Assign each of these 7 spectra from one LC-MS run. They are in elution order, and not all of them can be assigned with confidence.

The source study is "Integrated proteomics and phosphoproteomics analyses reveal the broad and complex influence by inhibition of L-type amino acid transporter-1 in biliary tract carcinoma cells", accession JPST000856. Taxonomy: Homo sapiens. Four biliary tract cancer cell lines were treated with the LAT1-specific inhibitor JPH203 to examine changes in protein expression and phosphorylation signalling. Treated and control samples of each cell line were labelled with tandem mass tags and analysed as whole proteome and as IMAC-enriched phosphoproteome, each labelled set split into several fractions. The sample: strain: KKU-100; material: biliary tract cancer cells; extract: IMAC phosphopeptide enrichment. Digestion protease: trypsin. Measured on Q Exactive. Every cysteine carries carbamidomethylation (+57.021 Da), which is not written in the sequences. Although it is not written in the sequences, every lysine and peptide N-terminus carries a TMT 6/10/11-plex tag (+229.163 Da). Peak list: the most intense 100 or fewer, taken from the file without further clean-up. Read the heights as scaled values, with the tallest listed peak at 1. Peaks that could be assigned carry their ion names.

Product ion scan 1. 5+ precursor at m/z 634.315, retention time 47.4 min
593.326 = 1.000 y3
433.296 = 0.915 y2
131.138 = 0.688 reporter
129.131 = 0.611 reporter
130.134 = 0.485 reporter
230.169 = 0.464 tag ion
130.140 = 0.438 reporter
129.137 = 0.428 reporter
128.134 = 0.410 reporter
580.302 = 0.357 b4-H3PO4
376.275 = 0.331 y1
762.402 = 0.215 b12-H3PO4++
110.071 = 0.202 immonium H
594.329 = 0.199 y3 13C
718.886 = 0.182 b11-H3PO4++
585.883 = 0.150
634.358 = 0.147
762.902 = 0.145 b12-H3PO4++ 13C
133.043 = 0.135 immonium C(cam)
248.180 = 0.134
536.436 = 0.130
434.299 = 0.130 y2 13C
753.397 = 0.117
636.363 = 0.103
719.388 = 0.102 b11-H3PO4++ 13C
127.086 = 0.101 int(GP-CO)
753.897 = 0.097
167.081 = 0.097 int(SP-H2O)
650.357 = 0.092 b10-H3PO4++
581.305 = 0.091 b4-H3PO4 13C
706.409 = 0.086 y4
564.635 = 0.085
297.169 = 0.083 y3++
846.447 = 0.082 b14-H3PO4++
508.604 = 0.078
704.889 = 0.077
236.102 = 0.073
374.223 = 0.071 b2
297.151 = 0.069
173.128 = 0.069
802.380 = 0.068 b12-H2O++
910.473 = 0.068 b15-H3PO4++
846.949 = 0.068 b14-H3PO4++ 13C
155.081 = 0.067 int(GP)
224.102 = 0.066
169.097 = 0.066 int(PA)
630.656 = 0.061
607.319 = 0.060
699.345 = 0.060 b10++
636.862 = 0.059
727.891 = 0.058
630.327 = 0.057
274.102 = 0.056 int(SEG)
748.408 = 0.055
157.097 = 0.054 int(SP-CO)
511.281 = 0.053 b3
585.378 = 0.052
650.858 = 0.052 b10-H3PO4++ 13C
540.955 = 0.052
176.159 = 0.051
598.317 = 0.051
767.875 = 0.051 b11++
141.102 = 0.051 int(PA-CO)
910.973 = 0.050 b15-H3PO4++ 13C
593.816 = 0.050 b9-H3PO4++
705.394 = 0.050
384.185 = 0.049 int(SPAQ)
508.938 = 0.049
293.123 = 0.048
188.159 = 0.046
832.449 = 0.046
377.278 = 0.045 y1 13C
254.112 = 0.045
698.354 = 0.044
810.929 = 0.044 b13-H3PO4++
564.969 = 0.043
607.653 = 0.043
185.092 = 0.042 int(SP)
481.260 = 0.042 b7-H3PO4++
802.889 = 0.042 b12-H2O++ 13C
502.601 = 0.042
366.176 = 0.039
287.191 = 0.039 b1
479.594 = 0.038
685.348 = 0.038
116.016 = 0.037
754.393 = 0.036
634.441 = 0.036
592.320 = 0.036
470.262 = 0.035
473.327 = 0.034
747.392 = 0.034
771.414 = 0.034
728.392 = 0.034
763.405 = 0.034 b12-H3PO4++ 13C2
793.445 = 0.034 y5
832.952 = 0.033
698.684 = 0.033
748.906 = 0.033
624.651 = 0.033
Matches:
1. GSHS[Phospho]PQRPQLHSPAQSEGPSSLCGK, probability 0.99
Taxon: Homo sapiens

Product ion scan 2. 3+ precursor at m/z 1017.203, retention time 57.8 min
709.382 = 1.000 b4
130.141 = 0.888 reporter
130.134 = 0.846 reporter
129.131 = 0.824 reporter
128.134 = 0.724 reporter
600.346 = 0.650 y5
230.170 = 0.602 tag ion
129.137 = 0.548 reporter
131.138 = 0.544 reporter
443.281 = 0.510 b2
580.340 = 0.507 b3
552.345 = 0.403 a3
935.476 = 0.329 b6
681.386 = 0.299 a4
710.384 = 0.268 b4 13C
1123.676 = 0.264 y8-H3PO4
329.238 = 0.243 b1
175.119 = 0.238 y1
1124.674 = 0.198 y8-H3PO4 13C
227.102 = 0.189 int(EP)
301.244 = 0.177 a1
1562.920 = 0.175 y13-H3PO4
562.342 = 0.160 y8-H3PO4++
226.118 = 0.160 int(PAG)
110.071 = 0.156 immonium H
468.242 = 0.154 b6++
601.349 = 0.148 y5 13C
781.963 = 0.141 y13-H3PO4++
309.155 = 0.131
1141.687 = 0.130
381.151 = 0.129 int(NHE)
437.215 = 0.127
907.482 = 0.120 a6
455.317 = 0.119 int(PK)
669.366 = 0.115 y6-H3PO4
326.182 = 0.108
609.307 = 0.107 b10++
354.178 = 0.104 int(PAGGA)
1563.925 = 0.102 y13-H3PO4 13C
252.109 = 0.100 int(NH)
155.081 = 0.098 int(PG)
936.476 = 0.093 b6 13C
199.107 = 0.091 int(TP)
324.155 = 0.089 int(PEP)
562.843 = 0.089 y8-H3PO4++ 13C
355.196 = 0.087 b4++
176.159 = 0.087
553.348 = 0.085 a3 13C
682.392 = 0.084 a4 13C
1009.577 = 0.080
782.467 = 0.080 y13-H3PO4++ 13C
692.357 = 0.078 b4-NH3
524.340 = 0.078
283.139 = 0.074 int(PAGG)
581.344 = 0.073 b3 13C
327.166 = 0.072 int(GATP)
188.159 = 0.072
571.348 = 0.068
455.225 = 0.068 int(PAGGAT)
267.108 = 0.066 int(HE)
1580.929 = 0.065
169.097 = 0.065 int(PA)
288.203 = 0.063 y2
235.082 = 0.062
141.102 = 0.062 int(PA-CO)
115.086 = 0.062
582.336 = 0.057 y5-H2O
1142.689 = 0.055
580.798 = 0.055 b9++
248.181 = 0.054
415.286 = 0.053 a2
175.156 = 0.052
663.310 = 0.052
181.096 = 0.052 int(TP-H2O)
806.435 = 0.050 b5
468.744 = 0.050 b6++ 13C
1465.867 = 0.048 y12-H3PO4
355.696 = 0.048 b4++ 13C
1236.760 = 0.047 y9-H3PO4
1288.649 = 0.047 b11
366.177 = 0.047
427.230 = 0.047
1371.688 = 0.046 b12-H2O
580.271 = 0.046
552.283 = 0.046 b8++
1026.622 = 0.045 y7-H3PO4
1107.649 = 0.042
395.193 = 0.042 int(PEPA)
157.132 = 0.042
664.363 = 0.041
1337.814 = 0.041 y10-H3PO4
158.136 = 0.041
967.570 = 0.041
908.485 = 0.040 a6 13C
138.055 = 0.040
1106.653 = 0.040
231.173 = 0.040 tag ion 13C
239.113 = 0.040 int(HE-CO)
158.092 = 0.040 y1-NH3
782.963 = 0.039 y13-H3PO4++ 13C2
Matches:
1. VNHEPEPAGGATPGATLPKS[Phospho]PSQLR, probability 0.98
Taxon: Homo sapiens

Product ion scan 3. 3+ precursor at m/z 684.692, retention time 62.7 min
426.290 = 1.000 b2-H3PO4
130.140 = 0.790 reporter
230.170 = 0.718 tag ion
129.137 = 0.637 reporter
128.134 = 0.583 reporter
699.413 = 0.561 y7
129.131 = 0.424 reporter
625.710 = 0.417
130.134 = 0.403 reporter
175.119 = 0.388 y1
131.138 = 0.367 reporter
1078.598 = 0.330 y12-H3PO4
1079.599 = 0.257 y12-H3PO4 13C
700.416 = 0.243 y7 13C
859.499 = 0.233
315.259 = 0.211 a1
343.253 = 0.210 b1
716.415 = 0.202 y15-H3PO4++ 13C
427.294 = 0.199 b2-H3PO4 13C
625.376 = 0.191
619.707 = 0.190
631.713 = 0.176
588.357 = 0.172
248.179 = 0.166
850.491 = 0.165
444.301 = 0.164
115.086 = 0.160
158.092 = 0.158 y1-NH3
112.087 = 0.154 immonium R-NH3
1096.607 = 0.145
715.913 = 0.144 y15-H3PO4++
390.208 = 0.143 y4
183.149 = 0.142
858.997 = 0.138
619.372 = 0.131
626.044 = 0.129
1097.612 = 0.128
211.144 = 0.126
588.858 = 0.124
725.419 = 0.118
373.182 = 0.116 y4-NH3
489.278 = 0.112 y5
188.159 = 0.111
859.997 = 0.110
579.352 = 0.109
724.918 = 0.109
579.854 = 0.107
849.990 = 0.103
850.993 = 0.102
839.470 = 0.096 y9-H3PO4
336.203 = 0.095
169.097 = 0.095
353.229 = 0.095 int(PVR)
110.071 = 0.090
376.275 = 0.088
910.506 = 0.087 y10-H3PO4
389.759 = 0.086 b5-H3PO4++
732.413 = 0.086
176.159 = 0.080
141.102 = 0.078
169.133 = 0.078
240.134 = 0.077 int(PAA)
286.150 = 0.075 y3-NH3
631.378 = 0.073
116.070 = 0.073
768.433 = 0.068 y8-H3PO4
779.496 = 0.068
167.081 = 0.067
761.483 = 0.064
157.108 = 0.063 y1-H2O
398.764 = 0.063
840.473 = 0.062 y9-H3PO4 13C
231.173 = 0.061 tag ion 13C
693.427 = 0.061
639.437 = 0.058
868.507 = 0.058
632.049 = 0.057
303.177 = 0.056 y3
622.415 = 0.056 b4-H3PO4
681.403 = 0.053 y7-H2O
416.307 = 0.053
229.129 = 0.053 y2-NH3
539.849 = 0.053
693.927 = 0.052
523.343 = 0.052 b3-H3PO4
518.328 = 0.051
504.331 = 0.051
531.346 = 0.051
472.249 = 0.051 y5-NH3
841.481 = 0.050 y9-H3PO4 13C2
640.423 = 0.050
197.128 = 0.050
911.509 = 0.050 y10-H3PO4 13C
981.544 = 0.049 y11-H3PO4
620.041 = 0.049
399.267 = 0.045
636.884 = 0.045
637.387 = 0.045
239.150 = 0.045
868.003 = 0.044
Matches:
1. LT[Phospho]PVRPAAAS[Phospho]PIVSGAR, probability 0.99
Taxon: Homo sapiens

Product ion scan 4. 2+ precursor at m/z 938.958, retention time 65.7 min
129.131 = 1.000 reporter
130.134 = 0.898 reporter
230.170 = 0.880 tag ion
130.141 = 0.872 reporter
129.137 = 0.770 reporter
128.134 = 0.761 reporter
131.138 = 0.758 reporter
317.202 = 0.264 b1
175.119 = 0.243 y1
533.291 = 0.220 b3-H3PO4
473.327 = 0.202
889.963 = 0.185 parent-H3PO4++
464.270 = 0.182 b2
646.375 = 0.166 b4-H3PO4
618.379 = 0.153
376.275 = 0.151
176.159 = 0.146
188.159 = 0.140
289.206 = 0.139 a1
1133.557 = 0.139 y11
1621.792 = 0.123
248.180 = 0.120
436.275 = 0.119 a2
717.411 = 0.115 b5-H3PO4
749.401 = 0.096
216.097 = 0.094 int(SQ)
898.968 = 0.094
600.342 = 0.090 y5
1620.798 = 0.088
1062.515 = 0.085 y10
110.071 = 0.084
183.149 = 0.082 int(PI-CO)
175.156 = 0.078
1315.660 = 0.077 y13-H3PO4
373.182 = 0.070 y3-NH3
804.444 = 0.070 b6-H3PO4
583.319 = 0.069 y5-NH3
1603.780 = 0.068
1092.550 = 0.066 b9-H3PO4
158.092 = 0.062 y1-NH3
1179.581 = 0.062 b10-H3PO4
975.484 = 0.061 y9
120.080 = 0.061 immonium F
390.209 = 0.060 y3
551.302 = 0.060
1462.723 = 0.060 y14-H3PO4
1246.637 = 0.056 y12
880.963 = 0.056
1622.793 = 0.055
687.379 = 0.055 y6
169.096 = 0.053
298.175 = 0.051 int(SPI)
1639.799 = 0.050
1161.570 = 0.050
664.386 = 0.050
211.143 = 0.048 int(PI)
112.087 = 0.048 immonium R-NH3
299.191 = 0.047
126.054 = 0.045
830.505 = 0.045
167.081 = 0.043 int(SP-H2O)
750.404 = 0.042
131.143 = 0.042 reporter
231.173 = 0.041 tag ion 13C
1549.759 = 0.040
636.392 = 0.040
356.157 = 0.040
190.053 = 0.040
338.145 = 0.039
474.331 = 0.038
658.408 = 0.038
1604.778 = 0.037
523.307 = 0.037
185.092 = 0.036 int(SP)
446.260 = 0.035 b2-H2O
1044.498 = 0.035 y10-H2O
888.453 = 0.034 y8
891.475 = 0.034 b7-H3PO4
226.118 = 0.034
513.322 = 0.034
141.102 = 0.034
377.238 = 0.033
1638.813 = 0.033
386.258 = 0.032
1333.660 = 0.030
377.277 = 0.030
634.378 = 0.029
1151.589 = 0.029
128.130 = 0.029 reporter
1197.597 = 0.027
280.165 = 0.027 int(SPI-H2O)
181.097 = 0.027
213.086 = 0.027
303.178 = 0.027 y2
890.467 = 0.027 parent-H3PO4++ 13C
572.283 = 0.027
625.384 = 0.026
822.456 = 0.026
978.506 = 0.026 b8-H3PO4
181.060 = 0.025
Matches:
1. SFS[Phospho]LASSSNSPISQR, probability 0.98
Taxon: Homo sapiens

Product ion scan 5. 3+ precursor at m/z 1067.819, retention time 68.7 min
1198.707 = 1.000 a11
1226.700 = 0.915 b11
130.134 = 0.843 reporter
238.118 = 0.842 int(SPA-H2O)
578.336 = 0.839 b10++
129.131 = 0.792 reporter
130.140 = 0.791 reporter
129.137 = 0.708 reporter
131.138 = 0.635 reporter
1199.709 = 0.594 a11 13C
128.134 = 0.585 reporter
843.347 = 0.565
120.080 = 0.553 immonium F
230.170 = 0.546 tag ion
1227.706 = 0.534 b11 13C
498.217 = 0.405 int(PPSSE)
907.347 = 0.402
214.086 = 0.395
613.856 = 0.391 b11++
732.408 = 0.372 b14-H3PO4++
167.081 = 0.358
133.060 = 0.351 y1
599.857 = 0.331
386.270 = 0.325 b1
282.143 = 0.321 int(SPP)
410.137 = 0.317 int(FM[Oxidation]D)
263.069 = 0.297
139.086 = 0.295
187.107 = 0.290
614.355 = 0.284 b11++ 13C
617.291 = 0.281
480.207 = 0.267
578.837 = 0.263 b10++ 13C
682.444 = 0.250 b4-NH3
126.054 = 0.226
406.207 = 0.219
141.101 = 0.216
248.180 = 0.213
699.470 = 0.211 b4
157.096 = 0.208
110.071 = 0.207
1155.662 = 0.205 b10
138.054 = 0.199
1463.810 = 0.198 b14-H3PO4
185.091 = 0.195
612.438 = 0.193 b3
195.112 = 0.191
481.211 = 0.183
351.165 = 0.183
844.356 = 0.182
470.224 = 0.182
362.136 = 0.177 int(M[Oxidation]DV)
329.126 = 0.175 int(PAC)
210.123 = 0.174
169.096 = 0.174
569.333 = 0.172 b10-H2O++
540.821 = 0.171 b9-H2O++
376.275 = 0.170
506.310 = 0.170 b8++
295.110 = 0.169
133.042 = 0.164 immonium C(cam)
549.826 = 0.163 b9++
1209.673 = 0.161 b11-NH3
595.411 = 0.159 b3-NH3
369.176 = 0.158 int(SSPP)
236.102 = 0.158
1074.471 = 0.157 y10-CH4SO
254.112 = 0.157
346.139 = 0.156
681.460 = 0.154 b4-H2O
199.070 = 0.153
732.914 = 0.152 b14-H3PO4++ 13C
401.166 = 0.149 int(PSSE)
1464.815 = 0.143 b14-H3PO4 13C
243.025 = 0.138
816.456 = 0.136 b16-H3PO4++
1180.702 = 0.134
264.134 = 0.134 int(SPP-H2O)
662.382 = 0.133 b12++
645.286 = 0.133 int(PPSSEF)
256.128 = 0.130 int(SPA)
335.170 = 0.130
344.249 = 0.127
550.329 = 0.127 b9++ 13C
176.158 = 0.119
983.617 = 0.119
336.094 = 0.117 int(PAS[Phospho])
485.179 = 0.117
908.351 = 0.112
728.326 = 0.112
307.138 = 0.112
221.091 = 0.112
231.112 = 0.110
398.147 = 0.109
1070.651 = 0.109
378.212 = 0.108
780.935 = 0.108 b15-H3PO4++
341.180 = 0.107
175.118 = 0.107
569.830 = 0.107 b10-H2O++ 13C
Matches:
1. RLLSPAGSSGAPAS[Phospho]PACSSPPSSEFM[Oxidation]DVN, probability 0.90
Taxon: Homo sapiens

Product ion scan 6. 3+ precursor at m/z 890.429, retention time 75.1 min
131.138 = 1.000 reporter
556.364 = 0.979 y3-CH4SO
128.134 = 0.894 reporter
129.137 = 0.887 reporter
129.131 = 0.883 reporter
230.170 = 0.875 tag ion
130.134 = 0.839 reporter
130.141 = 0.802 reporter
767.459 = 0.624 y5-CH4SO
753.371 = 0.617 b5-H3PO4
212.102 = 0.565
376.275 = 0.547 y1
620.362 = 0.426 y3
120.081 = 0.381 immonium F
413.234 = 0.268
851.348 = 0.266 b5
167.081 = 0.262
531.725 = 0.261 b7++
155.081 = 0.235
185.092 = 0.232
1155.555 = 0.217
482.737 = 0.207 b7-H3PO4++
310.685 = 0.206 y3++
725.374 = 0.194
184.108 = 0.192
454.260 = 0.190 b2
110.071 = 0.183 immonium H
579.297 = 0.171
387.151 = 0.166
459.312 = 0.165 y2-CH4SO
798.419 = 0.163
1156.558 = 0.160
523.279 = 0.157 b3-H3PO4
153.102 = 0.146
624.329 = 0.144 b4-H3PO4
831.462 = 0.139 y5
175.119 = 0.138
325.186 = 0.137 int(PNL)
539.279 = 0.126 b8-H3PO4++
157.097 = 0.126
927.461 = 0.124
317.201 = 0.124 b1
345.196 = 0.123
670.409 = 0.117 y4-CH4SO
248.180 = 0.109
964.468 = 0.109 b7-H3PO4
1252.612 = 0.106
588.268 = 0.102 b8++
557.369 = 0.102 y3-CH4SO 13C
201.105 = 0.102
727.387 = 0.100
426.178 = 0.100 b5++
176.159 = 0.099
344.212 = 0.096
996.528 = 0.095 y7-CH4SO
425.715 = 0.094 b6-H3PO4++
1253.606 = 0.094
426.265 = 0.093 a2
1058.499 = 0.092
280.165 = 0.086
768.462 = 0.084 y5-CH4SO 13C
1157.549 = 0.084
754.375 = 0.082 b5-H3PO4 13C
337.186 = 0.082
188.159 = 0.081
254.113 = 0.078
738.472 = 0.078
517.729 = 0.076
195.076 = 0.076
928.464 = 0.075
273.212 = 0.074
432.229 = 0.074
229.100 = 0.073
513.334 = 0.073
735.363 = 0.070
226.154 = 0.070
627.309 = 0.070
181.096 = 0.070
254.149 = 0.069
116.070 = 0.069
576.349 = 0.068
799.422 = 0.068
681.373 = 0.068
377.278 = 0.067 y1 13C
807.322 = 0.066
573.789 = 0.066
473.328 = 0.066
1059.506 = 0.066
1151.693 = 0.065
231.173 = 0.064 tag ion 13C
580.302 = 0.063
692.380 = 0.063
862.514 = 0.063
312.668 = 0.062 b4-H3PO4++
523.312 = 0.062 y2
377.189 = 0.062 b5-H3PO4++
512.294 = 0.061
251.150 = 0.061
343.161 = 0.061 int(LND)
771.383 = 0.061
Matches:
1. SHS[Phospho]TEPNLSSFLNDPNPM[Oxidation]K, probability 0.90
2. SHST[Phospho]EPNLSSFLNDPNPM[Oxidation]K, probability 0.10
The peaks do not settle the modification site.
Taxon: Homo sapiens

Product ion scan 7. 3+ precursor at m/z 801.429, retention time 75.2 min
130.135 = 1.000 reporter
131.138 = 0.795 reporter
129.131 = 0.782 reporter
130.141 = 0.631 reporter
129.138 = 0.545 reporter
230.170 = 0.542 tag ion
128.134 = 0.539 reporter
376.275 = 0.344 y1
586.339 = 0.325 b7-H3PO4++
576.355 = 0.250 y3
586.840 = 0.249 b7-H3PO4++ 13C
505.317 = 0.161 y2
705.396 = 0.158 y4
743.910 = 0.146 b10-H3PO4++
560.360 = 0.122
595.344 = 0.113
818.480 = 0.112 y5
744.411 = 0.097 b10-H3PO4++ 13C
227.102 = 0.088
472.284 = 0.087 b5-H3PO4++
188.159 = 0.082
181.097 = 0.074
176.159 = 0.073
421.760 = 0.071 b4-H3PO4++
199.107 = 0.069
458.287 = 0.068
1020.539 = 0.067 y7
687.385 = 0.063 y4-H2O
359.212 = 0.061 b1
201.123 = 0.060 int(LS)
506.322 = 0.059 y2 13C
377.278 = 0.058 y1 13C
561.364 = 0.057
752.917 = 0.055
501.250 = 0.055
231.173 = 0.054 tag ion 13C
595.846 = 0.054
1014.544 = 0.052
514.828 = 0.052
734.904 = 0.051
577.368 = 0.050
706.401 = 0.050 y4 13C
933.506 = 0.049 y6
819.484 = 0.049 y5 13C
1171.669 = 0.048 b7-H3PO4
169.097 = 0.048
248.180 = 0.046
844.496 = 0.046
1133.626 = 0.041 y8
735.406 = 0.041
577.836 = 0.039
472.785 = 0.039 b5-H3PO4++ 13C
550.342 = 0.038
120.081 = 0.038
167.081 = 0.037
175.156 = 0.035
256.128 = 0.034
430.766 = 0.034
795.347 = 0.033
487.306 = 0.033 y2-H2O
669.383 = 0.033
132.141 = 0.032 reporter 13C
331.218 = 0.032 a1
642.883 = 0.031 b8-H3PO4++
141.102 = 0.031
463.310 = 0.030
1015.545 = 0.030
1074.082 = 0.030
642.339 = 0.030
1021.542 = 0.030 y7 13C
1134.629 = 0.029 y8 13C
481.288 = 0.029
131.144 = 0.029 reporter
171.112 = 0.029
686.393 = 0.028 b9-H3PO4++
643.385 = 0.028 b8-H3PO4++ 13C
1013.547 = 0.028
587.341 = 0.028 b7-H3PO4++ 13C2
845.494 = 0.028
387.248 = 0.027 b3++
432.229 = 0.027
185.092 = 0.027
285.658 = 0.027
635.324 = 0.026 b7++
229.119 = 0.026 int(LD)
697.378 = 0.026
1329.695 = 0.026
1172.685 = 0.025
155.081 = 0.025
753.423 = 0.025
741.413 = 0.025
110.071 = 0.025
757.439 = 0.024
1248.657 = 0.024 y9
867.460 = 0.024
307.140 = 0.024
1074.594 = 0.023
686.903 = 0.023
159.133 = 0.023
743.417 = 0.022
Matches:
1. EKGS[Phospho]TLDLSDLEAEK, probability 0.70
2. EKGST[Phospho]LDLSDLEAEK, probability 0.25
The peaks do not settle the modification site.
Taxon: Homo sapiens